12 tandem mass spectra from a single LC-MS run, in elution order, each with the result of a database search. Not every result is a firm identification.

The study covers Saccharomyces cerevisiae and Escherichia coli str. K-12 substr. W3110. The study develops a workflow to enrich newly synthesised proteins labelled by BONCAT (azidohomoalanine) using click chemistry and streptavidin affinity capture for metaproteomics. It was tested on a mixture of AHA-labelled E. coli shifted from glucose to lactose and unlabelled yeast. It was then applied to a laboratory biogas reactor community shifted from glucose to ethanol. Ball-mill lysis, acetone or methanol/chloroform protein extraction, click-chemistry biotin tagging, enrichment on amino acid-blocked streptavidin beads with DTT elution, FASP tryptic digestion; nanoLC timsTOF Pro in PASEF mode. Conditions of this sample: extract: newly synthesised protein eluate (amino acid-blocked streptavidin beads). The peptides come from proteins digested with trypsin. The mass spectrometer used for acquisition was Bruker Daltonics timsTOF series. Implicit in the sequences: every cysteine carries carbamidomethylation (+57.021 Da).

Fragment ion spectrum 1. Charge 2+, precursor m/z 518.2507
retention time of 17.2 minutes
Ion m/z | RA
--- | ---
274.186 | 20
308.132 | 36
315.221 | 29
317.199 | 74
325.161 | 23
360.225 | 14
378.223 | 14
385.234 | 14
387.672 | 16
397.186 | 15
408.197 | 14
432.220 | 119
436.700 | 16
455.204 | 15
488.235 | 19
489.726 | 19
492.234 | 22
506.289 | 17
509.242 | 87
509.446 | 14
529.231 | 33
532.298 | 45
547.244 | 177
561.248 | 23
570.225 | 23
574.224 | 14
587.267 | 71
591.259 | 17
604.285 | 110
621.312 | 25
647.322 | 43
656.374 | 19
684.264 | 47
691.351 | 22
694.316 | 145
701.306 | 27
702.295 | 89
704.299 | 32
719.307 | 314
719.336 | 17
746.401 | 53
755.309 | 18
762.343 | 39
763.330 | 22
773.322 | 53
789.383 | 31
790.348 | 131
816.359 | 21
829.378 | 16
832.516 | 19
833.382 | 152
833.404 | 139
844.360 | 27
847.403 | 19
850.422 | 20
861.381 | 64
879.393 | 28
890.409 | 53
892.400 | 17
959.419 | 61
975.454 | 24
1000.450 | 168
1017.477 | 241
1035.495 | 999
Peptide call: QGRFDDAAR
Estimated confidence: confident, 99%
Mods: none
Explained intensity: 64%
Cleavages seen: 7 of 8
Annotated peaks:
- 1035.495: parent
- 719.307: b6
- 547.244: y5
- 833.382: y7-NH3
- 694.316: y6
- 790.348: b7
- 432.220: y4
- 604.285: b5
- 702.295: b6-NH3
- 509.242: parent-H2O++
- 317.199: y3
- 587.267: b5-NH3
- 861.381: b8
- 773.322: b7-NH3
- 890.409: y8-NH3
- 529.231: y5-H2O
- 844.360: b8-NH3
- 701.306: b6-H2O
- 325.161: b3-NH3
- 850.422: y7

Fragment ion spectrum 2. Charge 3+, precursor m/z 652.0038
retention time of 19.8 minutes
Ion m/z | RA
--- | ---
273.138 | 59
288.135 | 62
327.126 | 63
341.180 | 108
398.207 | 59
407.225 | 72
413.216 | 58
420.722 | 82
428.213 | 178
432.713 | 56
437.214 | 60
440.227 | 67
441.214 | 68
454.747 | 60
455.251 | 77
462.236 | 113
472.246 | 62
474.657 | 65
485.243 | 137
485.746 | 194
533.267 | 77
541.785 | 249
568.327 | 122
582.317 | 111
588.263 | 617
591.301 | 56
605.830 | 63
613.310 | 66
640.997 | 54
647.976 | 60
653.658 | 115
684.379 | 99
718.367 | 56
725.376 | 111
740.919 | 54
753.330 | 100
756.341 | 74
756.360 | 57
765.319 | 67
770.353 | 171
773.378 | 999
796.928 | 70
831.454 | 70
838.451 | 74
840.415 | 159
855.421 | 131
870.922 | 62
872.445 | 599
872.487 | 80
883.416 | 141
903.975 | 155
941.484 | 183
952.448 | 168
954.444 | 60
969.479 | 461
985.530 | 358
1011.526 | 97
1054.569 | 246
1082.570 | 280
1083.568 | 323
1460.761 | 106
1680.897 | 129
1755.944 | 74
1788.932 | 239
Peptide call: AKKPDNWEIVGKPQSQE
Estimated confidence: fairly confident, 90%
Mods: none
Explained intensity: 61%
Cleavages seen: 6 of 16
Annotated peaks:
- 773.378: y7
- 588.263: y5
- 872.445: y8
- 969.479: b8
- 985.530: y9
- 1083.568: b9 iso1
- 1082.570: b9
- 541.785: b9++
- 1054.569: a9
- 1788.932: b16-H2O
- 941.484: a8
- 428.213: y8-NH3++
- 952.448: b8-NH3
- 903.975: b16++
- 485.243: b8++
- 855.421: y8-NH3
- 582.317: b10-H2O++
- 341.180: internal-KPD
- 420.722: b7++
- 533.267: b9-NH3++

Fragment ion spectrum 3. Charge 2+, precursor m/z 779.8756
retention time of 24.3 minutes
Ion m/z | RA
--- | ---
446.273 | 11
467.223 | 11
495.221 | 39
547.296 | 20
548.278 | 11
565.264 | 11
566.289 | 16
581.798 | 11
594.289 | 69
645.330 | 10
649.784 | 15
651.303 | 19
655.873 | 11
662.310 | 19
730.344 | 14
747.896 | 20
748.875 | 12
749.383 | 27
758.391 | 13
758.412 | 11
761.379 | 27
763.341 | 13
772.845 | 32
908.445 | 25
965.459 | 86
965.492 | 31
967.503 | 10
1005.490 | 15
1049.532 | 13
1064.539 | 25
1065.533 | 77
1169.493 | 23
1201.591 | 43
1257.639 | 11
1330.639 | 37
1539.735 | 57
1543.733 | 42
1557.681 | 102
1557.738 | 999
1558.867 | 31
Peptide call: VEEHVGFVDSAVDR
Estimated confidence: confident, 99%
Mods: none
Explained intensity: 20%
Cleavages seen: 8 of 13
Annotated peaks:
- 965.459: y9
- 594.289: b5
- 1201.591: y11
- 495.221: b4
- 1330.639: y12
- 761.379: y7
- 908.445: y8
- 1064.539: y10
- 651.303: b6
- 662.310: y6
- 730.344: y13++
- 467.223: a4

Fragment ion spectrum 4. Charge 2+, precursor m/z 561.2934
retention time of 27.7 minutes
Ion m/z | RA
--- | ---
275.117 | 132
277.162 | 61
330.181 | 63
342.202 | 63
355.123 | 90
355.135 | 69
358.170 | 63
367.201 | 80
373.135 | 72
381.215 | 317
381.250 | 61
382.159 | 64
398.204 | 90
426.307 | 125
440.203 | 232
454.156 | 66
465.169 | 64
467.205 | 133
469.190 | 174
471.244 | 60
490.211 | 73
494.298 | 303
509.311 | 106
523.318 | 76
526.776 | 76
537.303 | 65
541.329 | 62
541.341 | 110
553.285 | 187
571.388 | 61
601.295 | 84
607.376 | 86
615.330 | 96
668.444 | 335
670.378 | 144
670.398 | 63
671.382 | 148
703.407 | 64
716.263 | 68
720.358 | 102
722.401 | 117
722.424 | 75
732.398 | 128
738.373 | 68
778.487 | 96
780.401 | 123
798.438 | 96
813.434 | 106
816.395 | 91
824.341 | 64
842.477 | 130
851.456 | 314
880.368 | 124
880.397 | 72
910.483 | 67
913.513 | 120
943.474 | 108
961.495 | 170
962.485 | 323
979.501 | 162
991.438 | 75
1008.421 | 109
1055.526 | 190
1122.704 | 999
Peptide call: AAQEDILKAY
Estimated confidence: confident, 99%
Mods: none
Explained intensity: 26%
Cleavages seen: 6 of 9
Annotated peaks:
- 962.485: y8-NH3
- 381.215: y3
- 851.456: y7
- 494.298: y4
- 961.495: y8-H2O
- 979.501: y8
- 426.307: internal-ILKA
- 722.401: y6
- 355.123: internal-QED-H2O
- 607.376: y5
- 373.135: internal-QED
- 342.202: internal-DIL
- 471.244: internal-EDIL

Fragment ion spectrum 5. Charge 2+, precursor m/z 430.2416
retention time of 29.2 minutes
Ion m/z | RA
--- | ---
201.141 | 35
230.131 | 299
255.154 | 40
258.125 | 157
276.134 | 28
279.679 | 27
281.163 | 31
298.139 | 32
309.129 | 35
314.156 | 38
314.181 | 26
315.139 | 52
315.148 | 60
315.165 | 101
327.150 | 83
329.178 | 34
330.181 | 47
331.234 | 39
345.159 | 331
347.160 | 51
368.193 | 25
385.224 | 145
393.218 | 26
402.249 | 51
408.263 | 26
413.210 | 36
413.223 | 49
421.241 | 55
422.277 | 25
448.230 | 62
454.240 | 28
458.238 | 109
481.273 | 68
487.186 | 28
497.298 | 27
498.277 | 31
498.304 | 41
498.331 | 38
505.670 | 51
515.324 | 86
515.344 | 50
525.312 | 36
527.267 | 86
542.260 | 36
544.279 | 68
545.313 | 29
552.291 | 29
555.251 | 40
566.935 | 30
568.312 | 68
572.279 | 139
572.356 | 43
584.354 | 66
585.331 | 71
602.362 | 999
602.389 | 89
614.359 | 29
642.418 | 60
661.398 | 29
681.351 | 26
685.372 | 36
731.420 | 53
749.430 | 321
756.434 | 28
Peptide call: not identified

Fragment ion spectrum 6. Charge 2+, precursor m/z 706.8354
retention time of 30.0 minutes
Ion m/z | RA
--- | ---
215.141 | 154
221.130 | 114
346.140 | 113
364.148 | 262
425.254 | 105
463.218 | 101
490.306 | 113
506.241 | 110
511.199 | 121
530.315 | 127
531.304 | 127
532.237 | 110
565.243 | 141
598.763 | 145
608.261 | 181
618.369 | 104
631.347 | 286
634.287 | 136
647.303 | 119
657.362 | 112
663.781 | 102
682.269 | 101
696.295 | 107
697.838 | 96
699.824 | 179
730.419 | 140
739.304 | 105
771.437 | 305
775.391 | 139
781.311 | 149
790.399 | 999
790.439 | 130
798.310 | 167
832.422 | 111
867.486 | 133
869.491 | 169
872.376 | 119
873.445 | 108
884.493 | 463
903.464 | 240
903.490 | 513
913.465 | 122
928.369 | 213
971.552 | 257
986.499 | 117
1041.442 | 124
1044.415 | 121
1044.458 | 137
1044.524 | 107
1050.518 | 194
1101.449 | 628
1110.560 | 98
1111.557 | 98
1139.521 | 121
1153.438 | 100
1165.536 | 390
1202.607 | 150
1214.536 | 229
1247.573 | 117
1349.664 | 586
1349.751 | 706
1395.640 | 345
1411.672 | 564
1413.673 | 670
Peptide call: VVIGGDGSYMGAMR
Estimated confidence: leaning, 75%
Annotated peaks:
- 1101.449: y11
- 1214.536: y12
- 598.763: y12-H2O++
- 1044.415: y10
- 872.376: y8
- 697.838: parent-H2O++

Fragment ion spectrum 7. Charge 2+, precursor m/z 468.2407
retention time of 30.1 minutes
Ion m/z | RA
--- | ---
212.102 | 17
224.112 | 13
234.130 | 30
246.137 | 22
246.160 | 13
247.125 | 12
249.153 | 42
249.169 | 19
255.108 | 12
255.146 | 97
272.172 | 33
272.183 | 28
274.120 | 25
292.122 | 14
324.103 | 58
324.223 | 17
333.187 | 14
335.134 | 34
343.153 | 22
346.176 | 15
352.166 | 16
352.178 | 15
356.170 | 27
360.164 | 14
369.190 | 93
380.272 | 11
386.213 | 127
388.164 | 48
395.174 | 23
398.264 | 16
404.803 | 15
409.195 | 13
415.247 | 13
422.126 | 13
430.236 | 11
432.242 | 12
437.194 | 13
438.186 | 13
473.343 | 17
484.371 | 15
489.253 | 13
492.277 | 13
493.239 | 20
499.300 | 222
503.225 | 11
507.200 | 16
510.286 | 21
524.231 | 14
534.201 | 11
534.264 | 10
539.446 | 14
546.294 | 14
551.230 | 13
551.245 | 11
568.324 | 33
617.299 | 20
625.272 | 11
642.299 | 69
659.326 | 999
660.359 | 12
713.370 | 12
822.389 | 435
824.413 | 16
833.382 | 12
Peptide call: LYCLNPR
Estimated confidence: confident, 99%
Mods: only the fixed ones
Explained intensity: 71%
Cleavages seen: 5 of 6
Annotated peaks:
- 659.326: y5
- 822.389: y6
- 499.300: y4
- 386.213: y3
- 255.146: y2-NH3
- 369.190: y3-NH3
- 642.299: y5-NH3
- 388.164: internal-CLN
- 272.172: y2
- 274.120: internal-CL
- 212.102: internal-NP
- 551.230: internal-YCLN

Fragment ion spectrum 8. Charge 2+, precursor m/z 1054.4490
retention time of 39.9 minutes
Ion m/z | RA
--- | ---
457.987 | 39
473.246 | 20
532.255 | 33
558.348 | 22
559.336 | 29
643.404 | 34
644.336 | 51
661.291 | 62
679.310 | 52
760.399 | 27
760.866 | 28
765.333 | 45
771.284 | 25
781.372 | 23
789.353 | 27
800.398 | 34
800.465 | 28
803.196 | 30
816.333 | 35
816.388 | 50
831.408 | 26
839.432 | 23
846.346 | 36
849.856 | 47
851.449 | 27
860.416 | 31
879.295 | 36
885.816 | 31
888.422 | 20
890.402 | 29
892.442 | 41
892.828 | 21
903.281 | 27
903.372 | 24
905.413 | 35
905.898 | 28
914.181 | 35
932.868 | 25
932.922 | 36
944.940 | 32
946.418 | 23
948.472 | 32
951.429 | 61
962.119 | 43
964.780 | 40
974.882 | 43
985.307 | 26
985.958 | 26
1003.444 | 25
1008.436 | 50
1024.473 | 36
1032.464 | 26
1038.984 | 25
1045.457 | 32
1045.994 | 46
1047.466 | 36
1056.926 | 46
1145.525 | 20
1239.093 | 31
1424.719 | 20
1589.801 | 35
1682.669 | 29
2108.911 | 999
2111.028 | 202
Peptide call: LIDMLEDCDDVQEVYHN
Estimated confidence: fairly confident, 90%
Mods: only the fixed ones
Explained intensity: 7%
Cleavages seen: 6 of 16
Annotated peaks:
- 661.291: y5
- 532.255: y4
- 1045.457: parent-H2O++
- 789.353: y6
- 932.868: y15-NH3++
- 1003.444: y8
- 888.422: y7
- 473.246: b4

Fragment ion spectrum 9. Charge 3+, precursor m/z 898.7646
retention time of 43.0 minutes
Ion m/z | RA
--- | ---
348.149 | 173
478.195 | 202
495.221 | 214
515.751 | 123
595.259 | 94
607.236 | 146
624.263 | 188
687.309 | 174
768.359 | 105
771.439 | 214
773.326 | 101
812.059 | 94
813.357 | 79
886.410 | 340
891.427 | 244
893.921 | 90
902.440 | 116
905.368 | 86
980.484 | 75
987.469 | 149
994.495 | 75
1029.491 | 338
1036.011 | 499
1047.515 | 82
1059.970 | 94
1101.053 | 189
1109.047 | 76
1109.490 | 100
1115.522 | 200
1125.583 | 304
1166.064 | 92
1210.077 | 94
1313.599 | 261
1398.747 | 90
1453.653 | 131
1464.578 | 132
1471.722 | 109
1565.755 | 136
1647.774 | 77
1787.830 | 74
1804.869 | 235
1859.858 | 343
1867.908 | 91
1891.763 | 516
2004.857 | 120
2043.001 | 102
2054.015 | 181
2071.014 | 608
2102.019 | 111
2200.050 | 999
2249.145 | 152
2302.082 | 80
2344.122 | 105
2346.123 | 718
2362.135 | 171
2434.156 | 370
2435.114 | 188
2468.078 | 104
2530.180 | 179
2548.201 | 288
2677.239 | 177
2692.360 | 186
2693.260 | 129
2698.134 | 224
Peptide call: FANPQEGSVVFDDQIRGPIEFSNQ
Estimated confidence: fairly confident, 90%
Mods: none
Explained intensity: 45%
Cleavages seen: 10 of 23
Annotated peaks:
- 2200.050: b20
- 2071.014: b19
- 1036.011: b19++
- 2434.156: b22
- 1029.491: b10
- 2548.201: b23
- 891.427: y8
- 495.221: y4
- 478.195: y4-NH3
- 624.263: y5
- 2054.015: b19-NH3
- 2530.180: b23-H2O
- 687.309: b6
- 348.149: y3
- 2362.135: y21
- 607.236: y5-NH3
- 515.751: y9-NH3++
- 902.440: b16++
- 2344.122: y21-H2O
- 893.921: b16-NH3++
- 1047.515: y9
- 813.357: b8-H2O
- 1647.774: b15

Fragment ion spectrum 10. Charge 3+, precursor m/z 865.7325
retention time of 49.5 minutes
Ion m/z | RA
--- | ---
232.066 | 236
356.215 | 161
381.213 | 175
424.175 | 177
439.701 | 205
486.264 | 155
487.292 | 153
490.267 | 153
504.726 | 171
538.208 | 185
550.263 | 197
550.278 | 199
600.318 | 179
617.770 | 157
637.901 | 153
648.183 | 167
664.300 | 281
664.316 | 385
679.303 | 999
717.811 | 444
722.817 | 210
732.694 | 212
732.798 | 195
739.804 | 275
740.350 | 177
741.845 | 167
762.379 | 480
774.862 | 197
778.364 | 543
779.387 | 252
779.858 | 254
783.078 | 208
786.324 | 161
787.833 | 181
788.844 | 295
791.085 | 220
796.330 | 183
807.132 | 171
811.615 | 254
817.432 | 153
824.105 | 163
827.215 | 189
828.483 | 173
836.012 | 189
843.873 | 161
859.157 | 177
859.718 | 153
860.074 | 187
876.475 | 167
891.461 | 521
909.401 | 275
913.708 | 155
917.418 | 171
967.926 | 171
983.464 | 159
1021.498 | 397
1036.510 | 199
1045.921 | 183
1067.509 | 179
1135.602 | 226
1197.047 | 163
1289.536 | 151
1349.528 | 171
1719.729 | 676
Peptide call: LNKCDMVDDEELLELVEM(+15.99)EVR
Estimated confidence: leaning, 70%
Annotated peaks:
- 679.303: y5
- 778.364: y6
- 891.461: y7
- 909.401: b15++
- 722.817: b12-H2O++
- 550.263: y4
- 860.074: parent-NH3+++
- 1349.528: b11
- 356.215: internal-ELL
- 843.873: b14-H2O++
- 486.264: y4-CH4SO
- 859.718: parent-H2O+++

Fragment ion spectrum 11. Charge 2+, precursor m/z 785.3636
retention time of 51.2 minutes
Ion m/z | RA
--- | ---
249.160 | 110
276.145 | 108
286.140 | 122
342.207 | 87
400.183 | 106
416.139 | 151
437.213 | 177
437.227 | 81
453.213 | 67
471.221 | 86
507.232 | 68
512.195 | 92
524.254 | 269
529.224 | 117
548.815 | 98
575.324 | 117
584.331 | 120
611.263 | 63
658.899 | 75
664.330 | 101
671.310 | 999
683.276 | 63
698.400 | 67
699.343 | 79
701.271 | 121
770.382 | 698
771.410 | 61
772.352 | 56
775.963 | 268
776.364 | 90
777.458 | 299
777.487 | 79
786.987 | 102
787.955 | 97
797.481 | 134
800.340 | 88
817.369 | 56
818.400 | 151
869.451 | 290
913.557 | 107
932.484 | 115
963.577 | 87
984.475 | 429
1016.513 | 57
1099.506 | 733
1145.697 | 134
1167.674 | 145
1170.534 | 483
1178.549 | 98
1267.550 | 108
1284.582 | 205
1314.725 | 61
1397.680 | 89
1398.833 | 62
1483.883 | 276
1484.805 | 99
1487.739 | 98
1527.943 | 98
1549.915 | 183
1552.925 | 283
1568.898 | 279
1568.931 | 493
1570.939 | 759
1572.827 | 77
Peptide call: (+43.01)-ELNADDVVFSFDR
Estimated confidence: fairly confident, 90%
Mods: carbamylation on the N-terminus
Explained intensity: 47%
Cleavages seen: 10 of 12
Annotated peaks:
- 671.310: y5
- 1099.506: y9
- 770.382: y6
- 1170.534: y10
- 984.475: y8
- 869.451: y7
- 524.254: y4
- 1284.582: y11
- 437.213: y3
- 416.139: internal-NADD
- 286.140: b2
- 701.271: b6
- 1267.550: y11-NH3
- 400.183: b3
- 776.364: parent-H2O++
- 1397.680: y12
- 800.340: b7
- 471.221: b4
- 699.343: y12++
- 453.213: b4-H2O

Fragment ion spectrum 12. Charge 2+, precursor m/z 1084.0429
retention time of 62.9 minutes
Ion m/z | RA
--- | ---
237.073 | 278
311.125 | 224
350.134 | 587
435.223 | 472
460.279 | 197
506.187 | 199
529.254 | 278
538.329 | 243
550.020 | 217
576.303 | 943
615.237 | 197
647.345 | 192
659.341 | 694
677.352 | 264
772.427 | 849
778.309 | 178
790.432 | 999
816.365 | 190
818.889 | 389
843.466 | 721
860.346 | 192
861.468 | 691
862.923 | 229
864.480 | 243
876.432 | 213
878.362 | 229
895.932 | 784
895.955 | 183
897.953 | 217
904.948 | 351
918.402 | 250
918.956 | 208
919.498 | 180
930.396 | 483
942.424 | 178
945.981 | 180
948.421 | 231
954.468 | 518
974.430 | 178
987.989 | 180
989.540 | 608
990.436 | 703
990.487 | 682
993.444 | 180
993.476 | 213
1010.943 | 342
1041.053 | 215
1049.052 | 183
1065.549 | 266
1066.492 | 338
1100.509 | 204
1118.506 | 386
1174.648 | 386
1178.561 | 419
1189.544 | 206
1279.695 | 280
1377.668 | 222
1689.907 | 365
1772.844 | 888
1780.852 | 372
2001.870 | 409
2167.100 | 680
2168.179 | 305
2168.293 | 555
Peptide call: AYDLLTLAQGEFQADTAVAGL
Estimated confidence: fairly confident, 90%
Mods: none
Explained intensity: 32%
Cleavages seen: 6 of 20
Annotated peaks:
- 790.432: b7
- 576.303: b5
- 772.427: b7-H2O
- 843.466: b8-H2O
- 659.341: b6-H2O
- 861.468: b8
- 2167.100: parent
- 989.540: b9
- 350.134: b3
- 1178.561: y12
- 677.352: b6
- 1377.668: y14